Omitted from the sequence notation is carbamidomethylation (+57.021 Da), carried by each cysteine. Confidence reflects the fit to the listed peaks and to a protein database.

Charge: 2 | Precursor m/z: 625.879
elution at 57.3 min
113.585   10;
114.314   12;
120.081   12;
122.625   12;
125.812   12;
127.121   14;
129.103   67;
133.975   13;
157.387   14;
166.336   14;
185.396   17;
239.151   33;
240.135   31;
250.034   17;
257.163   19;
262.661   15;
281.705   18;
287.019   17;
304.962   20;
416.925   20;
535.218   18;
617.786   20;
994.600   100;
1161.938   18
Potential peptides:
#1 KQPLLFTIYK, about even
Precursor neutral mass: 1249.743 Da
Marked peaks: {"y8": 994.600, "y1-18": 129.103, "b2-18": 239.151, "b2-17": 240.135, "b2": 257.163, "immonium F": 120.081}

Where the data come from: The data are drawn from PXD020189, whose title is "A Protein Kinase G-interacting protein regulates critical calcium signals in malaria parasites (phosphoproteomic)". The origin of the sample is Plasmodium berghei ANKA. Experimental condition: strain: ANKA. Digestion enzyme: trypsin. Measured on Orbitrap Fusion Lumos.